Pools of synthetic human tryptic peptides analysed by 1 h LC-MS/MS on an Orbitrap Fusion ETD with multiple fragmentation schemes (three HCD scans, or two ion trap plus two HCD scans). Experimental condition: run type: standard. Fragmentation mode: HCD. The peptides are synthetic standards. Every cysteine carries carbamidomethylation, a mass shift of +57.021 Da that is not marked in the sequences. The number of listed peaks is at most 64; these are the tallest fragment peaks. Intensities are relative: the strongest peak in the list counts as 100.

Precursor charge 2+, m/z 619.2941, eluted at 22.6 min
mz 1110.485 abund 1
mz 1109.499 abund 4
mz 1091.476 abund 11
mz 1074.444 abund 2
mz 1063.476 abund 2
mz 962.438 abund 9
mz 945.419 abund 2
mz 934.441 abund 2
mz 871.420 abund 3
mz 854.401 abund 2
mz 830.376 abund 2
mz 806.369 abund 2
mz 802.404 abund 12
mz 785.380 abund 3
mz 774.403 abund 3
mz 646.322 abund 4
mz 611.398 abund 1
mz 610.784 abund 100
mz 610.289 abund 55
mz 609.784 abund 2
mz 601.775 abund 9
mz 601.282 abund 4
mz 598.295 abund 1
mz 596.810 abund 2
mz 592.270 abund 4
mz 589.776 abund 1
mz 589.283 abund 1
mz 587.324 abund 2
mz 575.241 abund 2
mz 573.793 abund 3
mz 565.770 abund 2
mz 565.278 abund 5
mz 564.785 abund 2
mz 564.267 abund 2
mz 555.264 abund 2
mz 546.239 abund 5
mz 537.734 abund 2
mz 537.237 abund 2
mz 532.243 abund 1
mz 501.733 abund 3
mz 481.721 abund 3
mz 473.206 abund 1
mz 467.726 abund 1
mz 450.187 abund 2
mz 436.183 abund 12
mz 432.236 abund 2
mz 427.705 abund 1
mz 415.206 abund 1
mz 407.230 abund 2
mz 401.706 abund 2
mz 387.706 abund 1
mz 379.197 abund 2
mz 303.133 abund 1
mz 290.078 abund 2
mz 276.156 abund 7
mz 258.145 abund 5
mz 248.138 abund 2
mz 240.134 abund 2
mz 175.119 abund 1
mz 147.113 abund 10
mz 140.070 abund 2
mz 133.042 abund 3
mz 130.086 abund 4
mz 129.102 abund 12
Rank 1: QFRCPLCEK
Confidence: almost certain
Formula: C52H84N16O15S2 | Monoisotopic mass: 1236.5743 Da | Mass error: -0.6 ppm | Share of listed intensity explained: 80% | Stretches of unproven order: F2-R3, P5-L6
Labelled peaks: 610.784 -> p-NH3²⁺; 610.289 -> p-H2O²⁺; 802.404 -> b6; 129.102 -> y1-H2O; 436.183 -> y3; 1091.476 -> b8; 147.113 -> y1; 962.438 -> b7; 276.156 -> y2; 258.145 -> y2-H2O; 546.239 -> b8²⁺; 646.322 -> y5; 130.086 -> y1-NH3; 592.270 -> b4; 785.380 -> b6-NH3; 481.721 -> b7²⁺; 133.042 -> imm. C(cam); 806.369 -> y6; 290.078 -> CE internal; 537.734 -> b8-NH3²⁺; 934.441 -> a7; 575.241 -> b4-NH3; 537.237 -> b8-H2O²⁺; 1074.444 -> b8-NH3; 1063.476 -> a8; 945.419 -> b7-NH3; 555.264 -> y8²⁺; 401.706 -> b6²⁺; 432.236 -> b3; 248.138 -> a2; 532.243 -> y4-NH3; 473.206 -> b7-NH3²⁺; 415.206 -> b3-NH3